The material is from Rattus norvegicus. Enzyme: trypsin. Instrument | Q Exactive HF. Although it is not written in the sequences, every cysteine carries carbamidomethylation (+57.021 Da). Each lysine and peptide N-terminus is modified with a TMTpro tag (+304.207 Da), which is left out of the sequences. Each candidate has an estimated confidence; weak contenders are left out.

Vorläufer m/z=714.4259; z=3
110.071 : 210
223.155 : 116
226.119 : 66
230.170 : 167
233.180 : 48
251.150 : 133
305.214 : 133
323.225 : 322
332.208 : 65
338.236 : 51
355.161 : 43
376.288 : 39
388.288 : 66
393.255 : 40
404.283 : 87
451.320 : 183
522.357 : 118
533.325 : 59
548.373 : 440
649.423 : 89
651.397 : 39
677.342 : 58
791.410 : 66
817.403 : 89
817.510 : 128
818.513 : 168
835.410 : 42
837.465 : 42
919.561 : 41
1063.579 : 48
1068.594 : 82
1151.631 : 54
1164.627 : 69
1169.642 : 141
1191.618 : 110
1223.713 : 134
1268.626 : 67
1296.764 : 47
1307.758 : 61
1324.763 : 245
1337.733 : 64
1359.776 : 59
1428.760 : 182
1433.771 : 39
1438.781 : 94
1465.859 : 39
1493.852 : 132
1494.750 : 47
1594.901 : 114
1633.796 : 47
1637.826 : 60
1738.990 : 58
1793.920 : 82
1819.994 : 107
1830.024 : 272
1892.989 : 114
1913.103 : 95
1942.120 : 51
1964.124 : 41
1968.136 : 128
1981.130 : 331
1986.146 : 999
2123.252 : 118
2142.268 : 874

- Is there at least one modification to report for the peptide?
  Modifications to report: none.

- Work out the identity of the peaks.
  451.32 = y(1) +K; 548.37 = y(2) +P; 649.42 = y(3) +T; 817.51 = y(5) +PA; 404.28 = b(1) +V; 533.33 = b(2) +E; 791.41 = b(4) +EE; 1223.71 = b(5) +K; 1324.76 = b(6) +T; 837.47 = b(10)-NH3^2; 376.29 = a(1); 1296.76 = a(6); 305.21 = tag ion

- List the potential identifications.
  VEEEKTPATPK - 0.99

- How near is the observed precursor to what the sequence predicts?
  theoretical_mz=714.4260; error=-0.1 ppm.

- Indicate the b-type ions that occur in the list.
  b1, b2, b4, b5 and b6.

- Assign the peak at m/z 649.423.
  m/z 649.423, ion y(3), the last 3 residues (TPK), charge 1+.

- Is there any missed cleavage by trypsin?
  The enzyme failed to cut after K5, giving a count of 1.